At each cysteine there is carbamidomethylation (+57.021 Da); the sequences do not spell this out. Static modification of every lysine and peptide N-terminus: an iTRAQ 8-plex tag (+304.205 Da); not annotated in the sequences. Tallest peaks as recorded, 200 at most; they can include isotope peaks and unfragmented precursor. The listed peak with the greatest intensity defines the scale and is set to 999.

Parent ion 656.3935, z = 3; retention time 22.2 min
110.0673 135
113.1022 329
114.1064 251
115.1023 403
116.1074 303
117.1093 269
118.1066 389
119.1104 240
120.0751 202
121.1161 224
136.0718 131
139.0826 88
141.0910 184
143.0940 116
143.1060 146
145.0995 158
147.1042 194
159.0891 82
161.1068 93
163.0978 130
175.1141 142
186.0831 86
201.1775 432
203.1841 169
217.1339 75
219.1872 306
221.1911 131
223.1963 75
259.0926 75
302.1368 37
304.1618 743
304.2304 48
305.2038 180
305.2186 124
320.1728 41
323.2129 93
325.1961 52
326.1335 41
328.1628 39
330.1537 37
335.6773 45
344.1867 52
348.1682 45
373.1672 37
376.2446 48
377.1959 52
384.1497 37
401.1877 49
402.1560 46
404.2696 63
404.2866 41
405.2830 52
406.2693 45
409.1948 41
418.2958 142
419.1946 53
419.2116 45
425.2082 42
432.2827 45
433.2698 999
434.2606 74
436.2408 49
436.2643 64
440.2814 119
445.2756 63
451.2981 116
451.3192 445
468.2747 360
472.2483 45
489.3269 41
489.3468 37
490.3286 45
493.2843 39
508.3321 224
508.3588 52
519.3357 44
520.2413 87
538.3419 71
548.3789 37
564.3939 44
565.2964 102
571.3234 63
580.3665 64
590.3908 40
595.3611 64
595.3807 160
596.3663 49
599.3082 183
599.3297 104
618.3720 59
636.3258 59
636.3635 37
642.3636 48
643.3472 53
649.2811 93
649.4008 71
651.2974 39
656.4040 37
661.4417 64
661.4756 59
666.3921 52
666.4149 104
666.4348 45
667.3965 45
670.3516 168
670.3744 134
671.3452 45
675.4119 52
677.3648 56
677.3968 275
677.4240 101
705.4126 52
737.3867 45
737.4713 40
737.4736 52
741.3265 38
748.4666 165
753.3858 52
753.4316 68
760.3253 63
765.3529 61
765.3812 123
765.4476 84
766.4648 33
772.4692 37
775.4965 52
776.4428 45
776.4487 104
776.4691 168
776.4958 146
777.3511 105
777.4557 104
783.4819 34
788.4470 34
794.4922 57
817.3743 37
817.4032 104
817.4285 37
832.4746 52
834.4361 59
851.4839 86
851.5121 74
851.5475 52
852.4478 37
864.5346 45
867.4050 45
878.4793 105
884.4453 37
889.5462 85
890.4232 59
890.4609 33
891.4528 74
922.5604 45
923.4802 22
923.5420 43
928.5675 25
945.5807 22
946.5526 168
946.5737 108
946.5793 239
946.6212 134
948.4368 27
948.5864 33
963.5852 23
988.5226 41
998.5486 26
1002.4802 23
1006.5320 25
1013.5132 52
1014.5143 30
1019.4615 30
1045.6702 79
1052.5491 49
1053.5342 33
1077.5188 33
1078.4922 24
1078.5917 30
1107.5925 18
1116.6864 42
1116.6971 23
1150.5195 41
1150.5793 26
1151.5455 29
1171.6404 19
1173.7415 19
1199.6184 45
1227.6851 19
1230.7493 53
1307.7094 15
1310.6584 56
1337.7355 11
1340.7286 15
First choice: QPFVIGVAGGAASGK
P(correct): 99%
Alternative assignments: none found
Elemental formula: C75[13C]14H147N23[15N]2O24
Calculated mass: 1966.1461 Da
Bonds covered: 10 of 14
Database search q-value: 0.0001
Residues the ladder does not order: P2-F3, V7-A8, G9-A11
Peak assignments:
113.10  reporter ion
114.11  reporter ion
115.10  reporter ion
116.11  reporter ion
117.11  reporter ion
118.11  reporter ion
119.11  reporter ion
121.12  reporter ion
325.20  y4-NH3²⁺
405.28  a1
433.27  b1
451.32  y1
490.33  y2-H2O
508.33  y2
595.38  y3
649.40  a3
666.41  y4
677.40  b3
748.47  a4
776.45  y6-H2O
776.47  b4
777.46  y6-NH3
851.48  y7
889.55  b5
928.57  b6-H2O
946.57  b6
1116.69  b8

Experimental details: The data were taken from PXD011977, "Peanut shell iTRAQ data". Sample from Arachis hypogaea. Sample details: run type: fraction series; material: shell; extract: high-pH reversed-phase peptide fraction; itraq channels: mixed treatment conditions. Digestion enzyme: trypsin. Mass spectrometer used: TripleTOF 5600.